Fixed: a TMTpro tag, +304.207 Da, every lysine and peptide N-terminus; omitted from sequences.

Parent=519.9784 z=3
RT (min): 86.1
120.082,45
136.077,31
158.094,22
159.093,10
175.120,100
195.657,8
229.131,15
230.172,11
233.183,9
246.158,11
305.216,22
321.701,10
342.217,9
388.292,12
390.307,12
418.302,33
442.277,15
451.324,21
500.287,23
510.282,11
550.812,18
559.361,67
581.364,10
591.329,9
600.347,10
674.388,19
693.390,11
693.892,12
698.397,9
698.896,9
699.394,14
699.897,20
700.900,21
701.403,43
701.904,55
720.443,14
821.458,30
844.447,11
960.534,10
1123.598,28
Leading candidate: IYRFDTVIAR (prob. 99%)
Error: +8.6 ppm
Share of listed intensity explained: 62%
Matched peaks: 120.082: imm(F) | 136.077: imm(Y) | 158.094: y1-NH3 | 175.120: y1 | 229.131: y2-NH3 | 246.158: y2 | 305.216: cleaved tag | 342.217: y3-NH3 | 390.307: a1 | 418.302: b1 | 500.287: b5^2 | 550.812: b6^2 | 559.361: y5 | 581.364: b2 | 600.347: b7^2 | 674.388: y6 | 720.443: b3-NH3 | 821.458: y7 | 960.534: y8-NH3 | 1123.598: y9-NH3

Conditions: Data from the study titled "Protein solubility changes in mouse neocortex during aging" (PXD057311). The material is from Mus musculus. Conditions of this sample: run type: fraction series; material: neocortex; fraction: basic pH fraction 20. The proteins had been digested by trypsin. The peptide ions were fragmented by HCD; the mass spectrometer was Orbitrap Exploris 480.